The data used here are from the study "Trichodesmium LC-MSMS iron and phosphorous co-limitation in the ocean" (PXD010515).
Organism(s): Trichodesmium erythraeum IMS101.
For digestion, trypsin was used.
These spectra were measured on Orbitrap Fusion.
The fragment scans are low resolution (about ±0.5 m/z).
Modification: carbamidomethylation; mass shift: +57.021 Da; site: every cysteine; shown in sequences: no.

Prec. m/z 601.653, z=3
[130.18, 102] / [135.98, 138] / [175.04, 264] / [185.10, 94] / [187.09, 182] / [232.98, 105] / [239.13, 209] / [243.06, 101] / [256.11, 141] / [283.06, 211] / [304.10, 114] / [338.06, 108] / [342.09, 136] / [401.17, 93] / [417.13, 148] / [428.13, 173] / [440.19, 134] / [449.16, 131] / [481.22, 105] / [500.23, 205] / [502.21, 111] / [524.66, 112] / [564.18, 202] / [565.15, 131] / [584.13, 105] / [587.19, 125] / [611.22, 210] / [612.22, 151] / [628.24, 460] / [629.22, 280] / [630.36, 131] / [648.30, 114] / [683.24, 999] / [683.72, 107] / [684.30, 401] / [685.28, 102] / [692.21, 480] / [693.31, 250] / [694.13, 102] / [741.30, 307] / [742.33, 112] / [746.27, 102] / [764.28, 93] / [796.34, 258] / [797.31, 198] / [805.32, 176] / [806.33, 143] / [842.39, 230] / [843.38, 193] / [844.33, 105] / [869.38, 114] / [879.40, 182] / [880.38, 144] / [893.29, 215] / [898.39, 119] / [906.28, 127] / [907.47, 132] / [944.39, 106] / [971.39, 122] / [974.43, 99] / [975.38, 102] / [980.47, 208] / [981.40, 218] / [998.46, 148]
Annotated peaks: 683.24 (b6); 692.21 (y5); 741.30 (b13-H2O²⁺); 175.04 (y1); 796.34 (b7); 693.31 (y5 isotope); 980.47 (b9-H2O); 500.23 (b9²⁺); 564.18 (y4); 879.40 (b8-H2O); 805.32 (y6); 417.13 (y3); 998.46 (b9); 256.11 (b2); 342.09 (b6²⁺); 449.16 (b8²⁺); 304.10 (y2); 481.22 (b4)
Top candidate: VRPQSDLTTIQM[Oxidation]LER
ID confidence: firm
Alternatives: none in contention
Intensity explained: 39%
Bond coverage: 11 of 14
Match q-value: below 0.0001
Protein match: Uncharacterized protein (Tery_2286, Q112R3)
Protein's organism: Trichodesmium erythraeum
Order taken from the database: V1-R2, P3-Q4, S5-D6